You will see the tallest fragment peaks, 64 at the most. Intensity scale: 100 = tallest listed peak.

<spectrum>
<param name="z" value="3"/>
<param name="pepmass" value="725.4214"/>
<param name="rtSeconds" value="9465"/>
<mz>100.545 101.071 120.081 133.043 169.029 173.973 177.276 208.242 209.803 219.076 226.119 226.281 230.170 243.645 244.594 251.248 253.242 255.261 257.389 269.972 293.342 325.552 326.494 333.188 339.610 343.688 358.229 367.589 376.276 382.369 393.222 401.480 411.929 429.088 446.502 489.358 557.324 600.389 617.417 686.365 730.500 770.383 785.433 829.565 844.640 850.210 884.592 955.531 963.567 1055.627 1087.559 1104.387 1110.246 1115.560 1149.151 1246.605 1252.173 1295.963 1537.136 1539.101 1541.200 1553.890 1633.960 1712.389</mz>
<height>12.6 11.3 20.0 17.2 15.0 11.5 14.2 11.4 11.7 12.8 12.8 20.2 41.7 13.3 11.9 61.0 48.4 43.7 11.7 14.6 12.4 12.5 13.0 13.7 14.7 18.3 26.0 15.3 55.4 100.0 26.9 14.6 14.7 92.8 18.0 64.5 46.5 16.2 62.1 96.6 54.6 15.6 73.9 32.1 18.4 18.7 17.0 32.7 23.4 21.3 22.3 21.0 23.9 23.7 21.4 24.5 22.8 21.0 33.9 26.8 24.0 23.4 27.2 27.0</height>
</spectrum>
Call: [TMT6plex]-QQAEVLGC[Carbamidomethyl]MVVIQLK[TMT6plex], probability 99%
Mods: a TMT 6/10/11-plex tag on the N-terminus, carbamidomethylation on C8 and a TMT 6/10/11-plex tag on K15
Formula: C90[13C]8H170N22[15N]2O26S2
Monoisotopic mass: 2173.2369 Da
Explained intensity: 38%
Bonds covered: 12 of 14
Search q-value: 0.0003
Protein: Adenine phosphoribosyltransferase (A0A3Q2CGX3)
Protein positions: 148-162
Measured neutral mass: 2173.242 Da
Peak identities:
ion	m/z
y1	376.276
y2	489.358
y3	617.417
y4	730.500
y5	829.565
b1	358.229
b3	557.324
b4	686.365
b5	785.433
b7	955.531
b8	1115.560
b9	1246.605
y3-NH3	600.389
immonium Q	101.071
immonium C(cam)	133.043
whole tag	230.170

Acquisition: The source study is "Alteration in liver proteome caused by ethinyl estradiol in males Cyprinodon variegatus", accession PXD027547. Material from Cyprinodon variegatus was analysed. Sample conditions: run type: fraction series; material: liver; sex: male; TMT mix: 5 ethinyl estradiol 100 ng/L pools and 5 solvent control (DMSO) pools; time: 7 days exposure. Proteolysis was carried out with trypsin. The instrument was LTQ Orbitrap Elite.